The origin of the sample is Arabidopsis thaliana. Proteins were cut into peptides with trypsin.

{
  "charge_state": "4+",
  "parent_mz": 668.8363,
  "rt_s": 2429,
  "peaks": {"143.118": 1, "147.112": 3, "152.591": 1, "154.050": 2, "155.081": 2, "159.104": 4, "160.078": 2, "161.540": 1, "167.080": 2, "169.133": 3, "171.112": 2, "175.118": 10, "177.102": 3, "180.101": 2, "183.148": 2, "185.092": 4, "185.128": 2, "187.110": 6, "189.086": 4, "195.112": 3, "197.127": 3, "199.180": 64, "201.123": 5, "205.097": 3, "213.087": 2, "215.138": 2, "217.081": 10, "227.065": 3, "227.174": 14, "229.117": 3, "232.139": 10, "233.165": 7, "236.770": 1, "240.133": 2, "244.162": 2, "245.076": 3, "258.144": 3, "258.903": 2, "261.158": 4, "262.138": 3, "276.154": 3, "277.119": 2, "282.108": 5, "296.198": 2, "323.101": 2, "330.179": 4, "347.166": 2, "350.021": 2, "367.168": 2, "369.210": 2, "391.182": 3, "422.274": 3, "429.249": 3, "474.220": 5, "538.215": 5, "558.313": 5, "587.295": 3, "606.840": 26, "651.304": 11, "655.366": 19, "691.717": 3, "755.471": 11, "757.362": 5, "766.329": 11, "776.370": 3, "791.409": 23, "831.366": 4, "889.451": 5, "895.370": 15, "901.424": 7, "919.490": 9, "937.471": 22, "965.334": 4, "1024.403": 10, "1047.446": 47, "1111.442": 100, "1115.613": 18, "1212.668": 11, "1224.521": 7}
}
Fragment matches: y11^2 606.840, y7 791.409, y12^2 655.366, y10 1115.613, y11 1212.668, y2 232.139, y1 175.118, y8 919.490, b9 901.424, b7 757.362, y10^2 558.313, int(PPVK) 422.274, y3 347.166
Rank 1: KPSEESVSGFEDAPPPVKPSFIDGR (fairly confident, 90%)
PTMs: none | Calculated mass: 2671.3130 Da | Error: +1.2 ppm | Matched intensity: 24% | Bond coverage: 10 of 24 | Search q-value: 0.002